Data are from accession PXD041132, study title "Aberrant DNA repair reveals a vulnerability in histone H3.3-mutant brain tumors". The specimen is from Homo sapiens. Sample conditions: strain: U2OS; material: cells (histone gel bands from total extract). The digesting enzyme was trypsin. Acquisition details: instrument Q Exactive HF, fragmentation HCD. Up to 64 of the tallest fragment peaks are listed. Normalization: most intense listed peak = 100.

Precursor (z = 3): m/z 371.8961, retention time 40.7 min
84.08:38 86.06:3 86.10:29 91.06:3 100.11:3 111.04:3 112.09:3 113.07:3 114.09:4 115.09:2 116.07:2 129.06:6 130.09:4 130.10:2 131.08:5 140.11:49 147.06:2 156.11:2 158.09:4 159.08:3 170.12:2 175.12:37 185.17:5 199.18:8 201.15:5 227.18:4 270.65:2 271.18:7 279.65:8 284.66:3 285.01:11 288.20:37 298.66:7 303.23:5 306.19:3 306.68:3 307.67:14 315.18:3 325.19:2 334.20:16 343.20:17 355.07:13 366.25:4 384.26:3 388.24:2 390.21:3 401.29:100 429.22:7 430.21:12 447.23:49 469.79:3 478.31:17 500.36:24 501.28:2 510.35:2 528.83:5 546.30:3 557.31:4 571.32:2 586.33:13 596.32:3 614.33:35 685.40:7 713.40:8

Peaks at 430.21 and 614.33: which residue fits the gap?
The peaks are 184.12 apart, matching lysine (K) with propionylation with residue mass 184.12.

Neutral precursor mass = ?
First m/z − 1.00728, then × 3: 1112.666 Da.

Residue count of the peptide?
9 amino acid residues.

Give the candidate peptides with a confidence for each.
GTRDK(+56.03)VLIR
Estimated probability: 0.90

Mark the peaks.
y3+ (401.29) | y2+ (288.20) | y1+ (175.12) | b5+ (614.33) | imm. L/I (86.10) | y4+ (500.36) | y7++ (478.31) | b5++ (307.67) | a5+ (586.33) | b4+ (430.21) | b6+ (713.40) | int. LI-CO (199.18) | y2-NH3+ (271.18) | b5-H2O++ (298.66) | a6+ (685.40) | y3++ (201.15) | y8++ (528.83) | a2+ (131.08) | b3++ (158.09) | int. TRDK(+56.03) (557.31) | int. LI (227.18) | b3+ (315.18) | imm. R-NH3 (112.09) | b2+ (159.08) | y3-NH3+ (384.26) | b5-H2O+ (596.32) | y7-NH3++ (469.79)